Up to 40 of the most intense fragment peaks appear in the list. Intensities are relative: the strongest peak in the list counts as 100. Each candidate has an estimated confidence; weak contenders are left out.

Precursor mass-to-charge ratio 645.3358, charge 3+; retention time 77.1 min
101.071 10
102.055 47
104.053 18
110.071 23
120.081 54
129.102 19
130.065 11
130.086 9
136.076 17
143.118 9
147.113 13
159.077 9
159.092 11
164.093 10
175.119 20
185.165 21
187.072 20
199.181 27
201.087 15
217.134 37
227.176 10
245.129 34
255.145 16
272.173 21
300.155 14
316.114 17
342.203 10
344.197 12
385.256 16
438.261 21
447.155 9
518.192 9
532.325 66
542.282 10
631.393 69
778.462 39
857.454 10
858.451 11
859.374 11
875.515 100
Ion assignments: 875.515 y7 | 631.393 y5 | 532.325 y4 | 120.081 Imm-F | 102.055 Imm-E | 778.462 y6 | 217.134 internal PF-CO | 245.129 internal PF | 199.181 a2 | 438.261 y7++ | 272.173 y2 | 187.072 internal DA | 175.119 y1 | 104.053 Imm-M | 316.114 internal DAE | 385.256 y3 | 255.145 y2-NH3 | 201.087 internal AE | 300.155 internal LDA | 344.197 internal PFV | 227.176 b2 | 542.282 b5 | 342.203 b3 | 159.077 internal DA-CO | 447.155 internal DAEM
Candidate: LLDAEMADAEPFVFLPR
P(correct): 90%
Could also be: none
PTMs: none | Error: +10.3 ppm | Share of listed intensity explained: 79% | Bonds covered: 10 of 16 | Neutral mass: 1932.986 Da | Order taken from the database: A4-E5, M6-E10

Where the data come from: Digested with trypsin. Method used for fragmentation: HCD.